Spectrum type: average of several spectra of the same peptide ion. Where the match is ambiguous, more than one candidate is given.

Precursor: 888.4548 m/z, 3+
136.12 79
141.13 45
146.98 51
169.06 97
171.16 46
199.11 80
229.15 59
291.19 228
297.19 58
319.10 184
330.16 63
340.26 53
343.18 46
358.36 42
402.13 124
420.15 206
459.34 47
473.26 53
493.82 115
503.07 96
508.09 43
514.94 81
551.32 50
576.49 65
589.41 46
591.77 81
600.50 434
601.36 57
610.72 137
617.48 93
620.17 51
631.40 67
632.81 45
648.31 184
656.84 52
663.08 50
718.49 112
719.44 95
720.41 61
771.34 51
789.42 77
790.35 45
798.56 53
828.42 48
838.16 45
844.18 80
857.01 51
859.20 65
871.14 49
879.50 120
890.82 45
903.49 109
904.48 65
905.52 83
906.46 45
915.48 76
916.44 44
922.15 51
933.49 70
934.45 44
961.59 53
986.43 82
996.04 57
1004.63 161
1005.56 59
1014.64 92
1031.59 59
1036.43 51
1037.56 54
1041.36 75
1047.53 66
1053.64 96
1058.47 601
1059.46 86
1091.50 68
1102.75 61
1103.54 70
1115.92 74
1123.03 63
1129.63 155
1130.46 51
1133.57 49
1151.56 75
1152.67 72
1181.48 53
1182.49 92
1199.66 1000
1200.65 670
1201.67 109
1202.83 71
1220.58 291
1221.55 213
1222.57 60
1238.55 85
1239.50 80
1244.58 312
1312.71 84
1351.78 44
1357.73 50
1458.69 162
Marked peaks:
a2 171.16
b2 199.11
b11^2 503.07
y11^2 600.50
y5 617.48
b6 631.40
y6 718.49
b9-18 828.42
y8 903.49
y8 M+1 904.48
a10 905.52
b10-18 915.48
b10-18 M+1 916.44
b10 933.49
b10 M+1 934.45
b11-18 986.43
b11 1004.63
b11 M+1 1005.56
y9-17 1014.64
y9 1031.59
y10 1102.75
b12-18 1133.57
b12 1151.56
y11 1199.66
y11 M+1 1200.65
b13-18 1220.58
b13-18 M+1 1221.55
b13 1238.55
b13 M+1 1239.50
y12 1312.71
b14 1351.78
Best hit: VVGLDM[Oxidation]GTGSAFSLLPAQNATGNWIK 99%
Modified residues: oxidation on M6 | Formula: C118H187N31O37S | Explained intensity: 43% | Bonds covered: 13 of 25 | Species: Escherichia coli | Order not fixed by the main ion series: G3-M6, G7-S10, N19-A20, G22-K26

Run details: Taxonomy: Escherichia coli. Precursor fragmentation: HCD. Expect fragment mass errors of up to 0.5 m/z.